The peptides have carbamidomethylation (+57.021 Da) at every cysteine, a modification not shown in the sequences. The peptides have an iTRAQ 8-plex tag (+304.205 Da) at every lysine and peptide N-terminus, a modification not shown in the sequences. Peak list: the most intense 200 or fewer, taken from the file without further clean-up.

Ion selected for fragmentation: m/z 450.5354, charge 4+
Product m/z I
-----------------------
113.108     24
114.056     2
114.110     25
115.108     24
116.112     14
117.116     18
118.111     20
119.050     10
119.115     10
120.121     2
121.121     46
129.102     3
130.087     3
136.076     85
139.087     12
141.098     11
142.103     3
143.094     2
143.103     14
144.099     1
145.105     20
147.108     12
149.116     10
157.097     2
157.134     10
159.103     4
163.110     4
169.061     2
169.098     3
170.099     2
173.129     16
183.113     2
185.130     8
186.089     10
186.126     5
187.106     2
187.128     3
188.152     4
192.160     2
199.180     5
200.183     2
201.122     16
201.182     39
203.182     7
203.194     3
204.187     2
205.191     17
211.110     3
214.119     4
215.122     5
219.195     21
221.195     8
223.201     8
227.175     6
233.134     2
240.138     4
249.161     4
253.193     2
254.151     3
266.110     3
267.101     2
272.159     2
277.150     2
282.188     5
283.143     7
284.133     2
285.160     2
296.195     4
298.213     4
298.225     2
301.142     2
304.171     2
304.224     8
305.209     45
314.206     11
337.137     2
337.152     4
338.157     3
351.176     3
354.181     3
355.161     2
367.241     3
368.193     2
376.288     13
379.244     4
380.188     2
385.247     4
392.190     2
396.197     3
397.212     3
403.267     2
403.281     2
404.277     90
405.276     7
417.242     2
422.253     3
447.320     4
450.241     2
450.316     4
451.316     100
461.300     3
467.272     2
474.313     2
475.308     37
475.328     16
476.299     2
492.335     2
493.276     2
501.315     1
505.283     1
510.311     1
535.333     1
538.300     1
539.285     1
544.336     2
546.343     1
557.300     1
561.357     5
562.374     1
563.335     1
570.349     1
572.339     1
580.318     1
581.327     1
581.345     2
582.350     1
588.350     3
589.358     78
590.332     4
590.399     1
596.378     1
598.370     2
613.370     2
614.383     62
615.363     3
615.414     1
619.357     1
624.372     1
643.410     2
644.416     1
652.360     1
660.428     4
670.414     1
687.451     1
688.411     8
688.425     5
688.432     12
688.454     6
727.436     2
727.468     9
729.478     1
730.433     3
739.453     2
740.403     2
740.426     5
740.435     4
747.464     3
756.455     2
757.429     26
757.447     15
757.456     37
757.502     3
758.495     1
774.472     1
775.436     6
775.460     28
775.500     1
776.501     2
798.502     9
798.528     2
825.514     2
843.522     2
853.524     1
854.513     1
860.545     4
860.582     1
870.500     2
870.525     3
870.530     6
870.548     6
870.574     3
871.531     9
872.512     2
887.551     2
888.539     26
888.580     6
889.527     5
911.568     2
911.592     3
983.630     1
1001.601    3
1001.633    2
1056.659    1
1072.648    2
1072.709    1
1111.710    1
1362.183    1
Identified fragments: tag reporter = 113.108, tag reporter = 114.110, tag reporter = 115.108, tag reporter = 116.112, tag reporter = 117.116, tag reporter = 118.111, tag reporter = 119.115, tag reporter = 120.121, tag reporter = 121.121, Y immonium = 136.076, int LA-28 = 157.134, int VS-18 = 169.098, int SL-28 = 173.129, int SL-18 = 183.113, int LA = 185.130, int AN = 186.089, int NV-28 = 186.126, int VS = 187.106, int LL-28 = 199.180, int LL-28 isotope = 200.183, int SL = 201.122, int NV = 214.119, int LL = 227.175, int SLL-18 = 296.195, int LLA = 298.213, int SLL = 314.206, a1 = 376.288, int SLLA = 385.247, b1 = 404.277, a2 = 447.320, a3 = 561.357, b3-17 = 572.339, b3 = 589.358, y2 = 614.383, b4-18 = 670.414, b4 = 688.432, y3 = 727.468, a5 = 747.464, b5-18 = 757.447, b5 = 775.460, y4 = 798.502, a6 = 860.545, b6-18 = 870.530, b6-17 = 871.531, b6 = 888.539, y5 = 911.592, b7-18 = 983.630, b7 = 1001.633, b8 = 1072.648, y7 = 1111.710
Proposed peptides: {"VANVSLLALYK": "99%"}
Modifications: only the fixed ones | Protein match: Small ribosomal subunit protein uS12 (Rps23, P62267) | Protein's organism: Mus musculus | Residues the ladder does not order: A2-N3, Y10-K11

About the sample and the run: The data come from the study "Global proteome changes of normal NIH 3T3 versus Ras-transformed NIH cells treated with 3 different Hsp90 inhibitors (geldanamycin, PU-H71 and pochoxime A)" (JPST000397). The sample originates from Mus musculus. Recorded for this sample: material: cultured fibroblast cells; time: 24 h treatment; medium: DMEM with 10% fetal bovine serum; mixed in run: normal NIH-3T3 and Ras-transformed NIH-3T3 cells treated with vehicle (DMSO), geldanamycin, PU-H71 or pochoxime A. Cleavage enzyme: trypsin. Data were collected on TripleTOF 5600.